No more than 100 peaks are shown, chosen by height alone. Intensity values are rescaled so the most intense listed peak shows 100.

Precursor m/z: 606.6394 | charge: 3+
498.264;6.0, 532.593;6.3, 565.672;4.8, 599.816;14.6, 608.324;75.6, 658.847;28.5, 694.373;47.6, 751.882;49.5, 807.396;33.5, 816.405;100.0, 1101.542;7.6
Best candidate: SVEDATPSAEATSRLQR
How sure: 0.90
Molecular formula: C73H124N24O30; Error: +2.7 ppm; Bonds covered: 5 of 16; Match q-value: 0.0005; Neutral mass: 1816.896 Da
Fragment assignments: 816.41 = y15++ | 608.32 = y11++ | 751.88 = y14++ | 694.37 = y13++ | 807.40 = y15-H2O++ | 658.85 = y12++ | 599.82 = y11-NH3++

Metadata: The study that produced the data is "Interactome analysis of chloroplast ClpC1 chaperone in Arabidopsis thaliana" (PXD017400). The biological source of the sample is Arabidopsis thaliana. Conditions of this sample: material: rosette leaf, StrepTactin affinity eluate. The proteins had been digested by trypsin. The instrument used was Q Exactive.